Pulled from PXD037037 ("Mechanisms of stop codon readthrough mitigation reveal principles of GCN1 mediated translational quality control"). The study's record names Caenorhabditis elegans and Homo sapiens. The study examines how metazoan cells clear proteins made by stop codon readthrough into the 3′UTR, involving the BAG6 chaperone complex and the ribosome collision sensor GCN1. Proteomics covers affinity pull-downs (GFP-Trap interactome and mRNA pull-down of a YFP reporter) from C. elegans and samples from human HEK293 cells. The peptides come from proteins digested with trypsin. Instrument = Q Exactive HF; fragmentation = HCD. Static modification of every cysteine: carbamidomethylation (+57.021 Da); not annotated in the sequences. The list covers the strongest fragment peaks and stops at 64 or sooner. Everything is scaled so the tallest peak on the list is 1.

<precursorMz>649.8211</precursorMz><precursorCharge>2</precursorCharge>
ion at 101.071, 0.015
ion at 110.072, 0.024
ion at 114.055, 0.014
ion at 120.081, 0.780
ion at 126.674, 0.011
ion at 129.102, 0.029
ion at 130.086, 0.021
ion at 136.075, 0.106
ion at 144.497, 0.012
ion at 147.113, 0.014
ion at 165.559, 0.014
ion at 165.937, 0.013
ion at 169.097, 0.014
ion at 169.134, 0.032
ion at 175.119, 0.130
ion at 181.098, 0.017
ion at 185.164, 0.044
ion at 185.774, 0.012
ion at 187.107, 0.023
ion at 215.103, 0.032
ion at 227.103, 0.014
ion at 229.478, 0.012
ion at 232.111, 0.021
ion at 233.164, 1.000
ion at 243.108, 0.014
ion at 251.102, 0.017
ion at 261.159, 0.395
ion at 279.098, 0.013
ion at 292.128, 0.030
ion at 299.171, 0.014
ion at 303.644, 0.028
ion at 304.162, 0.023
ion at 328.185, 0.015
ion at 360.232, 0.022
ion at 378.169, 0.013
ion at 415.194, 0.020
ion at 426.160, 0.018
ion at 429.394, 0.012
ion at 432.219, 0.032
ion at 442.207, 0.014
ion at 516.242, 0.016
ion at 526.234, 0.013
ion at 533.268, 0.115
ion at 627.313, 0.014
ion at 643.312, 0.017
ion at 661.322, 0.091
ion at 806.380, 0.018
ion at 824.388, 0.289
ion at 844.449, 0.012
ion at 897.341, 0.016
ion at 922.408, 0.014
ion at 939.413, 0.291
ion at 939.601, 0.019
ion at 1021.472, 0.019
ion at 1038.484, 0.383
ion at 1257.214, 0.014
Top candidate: FIVDYQTQER
Est. probability: 0.99
Formula: C58H87N15O19 | Theoretical neutral mass: 1297.6303 Da | Mass error: -2.0 ppm | Matched intensity: 87% | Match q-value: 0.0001 | Source protein: TBC1 domain family member 31 (TBC1D31, Q96DN5) | Protein positions: 683-692 | Species: Homo sapiens
Peaks accounted for: 101.071 imm(Q), 120.081 imm(F), 136.075 imm(Y), 175.119 y1, 187.107 VD-28 internal, 215.103 VD internal, 233.164 a2, 251.102 DY-28 internal, 261.159 b2, 279.098 DY internal, 292.128 YQ internal, 304.162 y2, 328.185 IVD internal, 360.232 b3, 415.194 y3-17, 432.219 y3, 516.242 y4-17, 533.268 y4, 643.312 y5-18, 661.322 y5, 806.380 y6-18, 824.388 y6, 939.413 y7, 1038.484 y8